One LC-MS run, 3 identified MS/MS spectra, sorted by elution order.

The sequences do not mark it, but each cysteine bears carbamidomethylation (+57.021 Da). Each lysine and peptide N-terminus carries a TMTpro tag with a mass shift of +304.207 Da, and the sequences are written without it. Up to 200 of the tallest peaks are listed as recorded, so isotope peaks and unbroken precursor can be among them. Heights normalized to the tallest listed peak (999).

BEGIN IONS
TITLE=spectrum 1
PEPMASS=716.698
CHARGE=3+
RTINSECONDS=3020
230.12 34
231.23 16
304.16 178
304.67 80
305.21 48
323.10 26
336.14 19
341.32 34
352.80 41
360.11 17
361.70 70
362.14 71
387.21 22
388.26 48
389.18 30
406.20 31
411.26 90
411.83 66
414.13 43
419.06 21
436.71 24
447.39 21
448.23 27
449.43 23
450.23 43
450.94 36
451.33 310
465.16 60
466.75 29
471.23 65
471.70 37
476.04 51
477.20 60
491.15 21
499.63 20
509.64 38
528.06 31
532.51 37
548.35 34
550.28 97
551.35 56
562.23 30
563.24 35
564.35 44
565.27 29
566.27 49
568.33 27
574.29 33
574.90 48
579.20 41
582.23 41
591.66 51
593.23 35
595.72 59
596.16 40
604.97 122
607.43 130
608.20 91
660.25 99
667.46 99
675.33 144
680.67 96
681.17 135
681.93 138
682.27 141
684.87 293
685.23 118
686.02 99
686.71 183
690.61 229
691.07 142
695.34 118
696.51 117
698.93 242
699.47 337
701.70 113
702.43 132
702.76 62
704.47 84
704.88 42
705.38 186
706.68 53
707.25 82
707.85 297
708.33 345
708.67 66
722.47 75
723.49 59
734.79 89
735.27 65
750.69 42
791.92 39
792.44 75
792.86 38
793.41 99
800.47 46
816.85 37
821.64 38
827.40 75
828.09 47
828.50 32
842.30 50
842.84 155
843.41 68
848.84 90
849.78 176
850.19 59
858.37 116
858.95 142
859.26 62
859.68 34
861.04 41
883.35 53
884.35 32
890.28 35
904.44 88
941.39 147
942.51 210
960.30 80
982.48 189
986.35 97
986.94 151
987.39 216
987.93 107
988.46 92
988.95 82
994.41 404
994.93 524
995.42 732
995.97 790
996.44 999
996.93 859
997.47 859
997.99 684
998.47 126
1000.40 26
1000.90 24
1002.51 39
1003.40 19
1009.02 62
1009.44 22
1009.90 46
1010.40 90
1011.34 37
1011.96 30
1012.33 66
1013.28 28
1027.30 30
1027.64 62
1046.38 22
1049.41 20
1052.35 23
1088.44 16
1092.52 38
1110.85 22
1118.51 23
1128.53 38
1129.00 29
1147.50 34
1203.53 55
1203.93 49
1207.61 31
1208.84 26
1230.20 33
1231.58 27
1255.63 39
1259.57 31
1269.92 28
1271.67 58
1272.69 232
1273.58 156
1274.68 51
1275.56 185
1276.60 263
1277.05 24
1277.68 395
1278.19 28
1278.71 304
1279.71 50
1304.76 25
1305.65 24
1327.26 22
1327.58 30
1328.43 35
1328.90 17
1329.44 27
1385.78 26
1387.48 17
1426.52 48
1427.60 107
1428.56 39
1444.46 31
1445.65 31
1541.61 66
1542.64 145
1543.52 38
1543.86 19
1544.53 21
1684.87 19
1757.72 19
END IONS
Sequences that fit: {"CTFNNPCEVDRK": "strong, 90%"}
Molecular formula: C78[13C]14H148N22[15N]4O28S2
Cleavages seen: 8 of 11
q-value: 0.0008
Assigned peaks: y2(2+) (304.16) | y4(2+) (411.26) | y1 (451.33) | b1 (465.16) | b2 (566.27) | y2 (607.43) | a3 (685.23) | b3-H2O (695.34) | y3-H2O (704.47) | y3 (722.47) | y4 (821.64) | b4 (827.40) | y11(2+) (842.84) | b11(2+) (849.78) | b5 (941.39) | y7 (1207.61) | b8 (1327.58) | b9 (1426.52) | b10 (1541.61)

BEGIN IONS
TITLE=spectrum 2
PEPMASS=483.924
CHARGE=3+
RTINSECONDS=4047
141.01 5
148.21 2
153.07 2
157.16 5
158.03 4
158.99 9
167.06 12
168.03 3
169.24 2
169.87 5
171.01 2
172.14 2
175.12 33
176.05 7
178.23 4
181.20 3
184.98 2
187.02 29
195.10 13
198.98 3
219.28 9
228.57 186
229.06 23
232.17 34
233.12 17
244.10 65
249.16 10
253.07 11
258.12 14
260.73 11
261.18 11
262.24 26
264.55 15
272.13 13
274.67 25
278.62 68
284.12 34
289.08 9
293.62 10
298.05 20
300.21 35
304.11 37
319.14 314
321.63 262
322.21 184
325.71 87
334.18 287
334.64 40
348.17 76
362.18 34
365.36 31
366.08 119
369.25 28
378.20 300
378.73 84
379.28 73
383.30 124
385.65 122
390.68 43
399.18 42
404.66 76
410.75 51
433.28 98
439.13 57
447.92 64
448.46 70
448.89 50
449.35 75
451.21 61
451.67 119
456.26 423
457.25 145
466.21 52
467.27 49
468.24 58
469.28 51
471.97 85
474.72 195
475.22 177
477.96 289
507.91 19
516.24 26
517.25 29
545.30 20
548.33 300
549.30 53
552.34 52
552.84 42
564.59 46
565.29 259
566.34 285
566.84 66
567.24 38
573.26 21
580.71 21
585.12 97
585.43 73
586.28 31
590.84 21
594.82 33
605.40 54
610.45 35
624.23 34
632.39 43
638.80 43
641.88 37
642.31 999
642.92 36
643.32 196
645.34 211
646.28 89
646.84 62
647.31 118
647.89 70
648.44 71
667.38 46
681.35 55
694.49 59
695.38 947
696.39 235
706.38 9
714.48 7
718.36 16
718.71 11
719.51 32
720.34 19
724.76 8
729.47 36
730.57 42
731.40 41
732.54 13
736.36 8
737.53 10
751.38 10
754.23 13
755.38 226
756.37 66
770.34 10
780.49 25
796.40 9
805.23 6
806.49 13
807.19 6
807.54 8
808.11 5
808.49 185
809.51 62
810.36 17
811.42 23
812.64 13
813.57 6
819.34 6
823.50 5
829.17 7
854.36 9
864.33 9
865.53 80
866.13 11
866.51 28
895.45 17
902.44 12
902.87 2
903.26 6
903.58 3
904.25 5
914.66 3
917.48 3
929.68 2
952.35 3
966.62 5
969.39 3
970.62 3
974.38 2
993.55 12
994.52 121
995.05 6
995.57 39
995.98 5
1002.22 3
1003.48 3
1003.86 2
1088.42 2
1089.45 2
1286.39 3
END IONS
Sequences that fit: {"GWFLGEHGSR": "very strong, 99%"}
Molecular formula: C60[13C]7H97N17[15N]2O17
Cleavages seen: 9 of 9
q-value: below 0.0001
Assigned peaks: y1 (175.12) | y4(2+) (228.57) | y2 (262.24) | y3 (319.14) | y6(2+) (321.63) | a1 (334.18) | b1 (362.18) | y7(2+) (378.20) | b5(2+) (433.28) | y8(2+) (451.67) | y4 (456.26) | y4 iso1 (457.25) | p-H2O(3+) (477.96) | b2 (548.33) | b2 iso1 (549.30) | b7(2+) (566.34) | y5 (585.43) | y5 iso1 (586.28) | b8(2+) (594.82) | y6 (642.31) | a3 (667.38) | b3 (695.38) | b3 iso1 (696.39) | y7 (755.38) | y7 iso1 (756.37) | b4 (808.49) | b4 iso1 (809.51) | b5 (865.53) | b6 (994.52)

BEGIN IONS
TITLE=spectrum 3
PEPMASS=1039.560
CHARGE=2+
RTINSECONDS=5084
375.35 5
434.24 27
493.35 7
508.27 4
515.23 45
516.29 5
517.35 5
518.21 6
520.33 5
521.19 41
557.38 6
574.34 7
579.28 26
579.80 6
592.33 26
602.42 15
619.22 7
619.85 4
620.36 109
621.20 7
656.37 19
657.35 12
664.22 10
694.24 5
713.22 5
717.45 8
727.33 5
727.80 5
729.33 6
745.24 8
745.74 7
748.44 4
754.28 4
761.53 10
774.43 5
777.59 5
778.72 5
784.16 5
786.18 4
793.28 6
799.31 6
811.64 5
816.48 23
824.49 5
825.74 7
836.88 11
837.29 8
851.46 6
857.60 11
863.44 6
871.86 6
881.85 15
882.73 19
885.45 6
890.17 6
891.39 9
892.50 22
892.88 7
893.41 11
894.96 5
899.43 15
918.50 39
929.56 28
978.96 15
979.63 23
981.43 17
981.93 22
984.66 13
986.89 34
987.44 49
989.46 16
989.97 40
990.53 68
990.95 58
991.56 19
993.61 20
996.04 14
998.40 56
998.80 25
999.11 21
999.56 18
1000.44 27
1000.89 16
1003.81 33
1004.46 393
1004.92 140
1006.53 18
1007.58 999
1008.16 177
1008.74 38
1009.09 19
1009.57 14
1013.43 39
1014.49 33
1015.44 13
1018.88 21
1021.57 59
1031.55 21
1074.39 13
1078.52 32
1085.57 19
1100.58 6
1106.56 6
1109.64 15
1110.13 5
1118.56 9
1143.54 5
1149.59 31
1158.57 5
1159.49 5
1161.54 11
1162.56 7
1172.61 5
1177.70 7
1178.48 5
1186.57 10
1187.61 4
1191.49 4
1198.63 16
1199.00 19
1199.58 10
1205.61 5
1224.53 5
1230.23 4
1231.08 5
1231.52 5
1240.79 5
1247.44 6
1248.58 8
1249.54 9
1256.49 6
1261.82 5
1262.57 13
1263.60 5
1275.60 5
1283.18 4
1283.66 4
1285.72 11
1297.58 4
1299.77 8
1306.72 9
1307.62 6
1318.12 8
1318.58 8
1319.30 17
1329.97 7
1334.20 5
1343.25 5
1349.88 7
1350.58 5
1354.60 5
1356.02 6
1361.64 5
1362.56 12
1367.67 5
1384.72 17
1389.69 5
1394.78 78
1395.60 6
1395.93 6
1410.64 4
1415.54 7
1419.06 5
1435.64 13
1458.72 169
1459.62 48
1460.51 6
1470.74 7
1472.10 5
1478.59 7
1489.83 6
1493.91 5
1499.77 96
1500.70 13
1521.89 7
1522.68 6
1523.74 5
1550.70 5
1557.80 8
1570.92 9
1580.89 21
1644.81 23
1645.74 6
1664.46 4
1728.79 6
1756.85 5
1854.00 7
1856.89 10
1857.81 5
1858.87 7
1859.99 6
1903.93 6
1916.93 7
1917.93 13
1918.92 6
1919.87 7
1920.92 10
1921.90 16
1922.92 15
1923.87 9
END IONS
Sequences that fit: {"ESVPVLAGEVVDASVM[+15.9949]R": "very strong, 99%"}
Molecular formula: C83[13C]7H153N21[15N]2O30S
Cleavages seen: 9 of 16
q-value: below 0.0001
Assigned peaks: b1 (434.24) | b2 (521.19) | y5 (579.28) | a3 (592.33) | b3 (620.36) | b3 iso1 (621.20) | b5 (816.48) | y8 (892.50) | b6 (929.56) | y9-NH3 (1004.46) | y9 (1021.57) | y10 (1078.52) | y11 (1149.59) | y14 (1458.72) | y14 iso1 (1459.62) | b12 (1499.77) | b12 iso1 (1500.70) | y16 (1644.81) | y16 iso1 (1645.74)

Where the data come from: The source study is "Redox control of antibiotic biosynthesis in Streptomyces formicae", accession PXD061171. Species: Streptomyces formicae. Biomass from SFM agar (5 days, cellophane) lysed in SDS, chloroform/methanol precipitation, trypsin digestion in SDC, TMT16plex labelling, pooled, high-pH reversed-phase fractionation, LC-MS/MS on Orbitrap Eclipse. Experimental condition: material: whole-cell biomass; medium: SFM agar; time: 5 days growth. The protein sample was treated with trypsin for digestion. Acquired on Orbitrap Eclipse with CID. The fragment scans are low resolution (about ±0.5 m/z).